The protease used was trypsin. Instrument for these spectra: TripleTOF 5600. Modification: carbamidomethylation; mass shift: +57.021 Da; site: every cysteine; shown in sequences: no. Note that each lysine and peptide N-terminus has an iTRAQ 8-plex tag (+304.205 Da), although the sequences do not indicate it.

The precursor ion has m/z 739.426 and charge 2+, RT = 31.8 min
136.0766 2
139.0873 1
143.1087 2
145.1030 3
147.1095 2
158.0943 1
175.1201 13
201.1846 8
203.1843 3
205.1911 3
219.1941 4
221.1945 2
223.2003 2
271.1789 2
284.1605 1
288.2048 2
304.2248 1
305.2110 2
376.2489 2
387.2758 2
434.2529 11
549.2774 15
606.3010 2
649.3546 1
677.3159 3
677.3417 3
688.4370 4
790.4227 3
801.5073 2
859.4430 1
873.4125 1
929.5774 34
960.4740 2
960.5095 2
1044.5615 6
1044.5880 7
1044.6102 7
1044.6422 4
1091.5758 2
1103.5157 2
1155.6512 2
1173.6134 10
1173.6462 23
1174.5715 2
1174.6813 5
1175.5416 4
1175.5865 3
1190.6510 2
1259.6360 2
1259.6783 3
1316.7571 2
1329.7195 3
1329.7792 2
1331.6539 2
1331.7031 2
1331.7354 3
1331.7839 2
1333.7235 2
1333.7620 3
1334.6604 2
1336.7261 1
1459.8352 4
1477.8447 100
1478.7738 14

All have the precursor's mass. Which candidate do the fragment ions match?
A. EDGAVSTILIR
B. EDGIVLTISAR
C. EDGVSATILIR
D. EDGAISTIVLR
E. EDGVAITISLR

D fits best. The b and y ion matches total 10 for A, 6 for B, 8 for C, 14 for D and 8 for E.

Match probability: 0.99
Annotated peaks: y1 175.1201, y2 288.2048, y3 387.2758, y6 688.4370, y7 801.5073, y9 929.5774, y10 1044.6102, b1 434.2529, b2 549.2774, b3 606.3010, b4 677.3417, b5 790.4227, b8 1091.5758, b9 1190.6510, y1-NH3 158.0943, y2-NH3 271.1789, b6-H2O 859.4430, b7-H2O 960.5095, precursor 1477.8447, intact tag 305.2110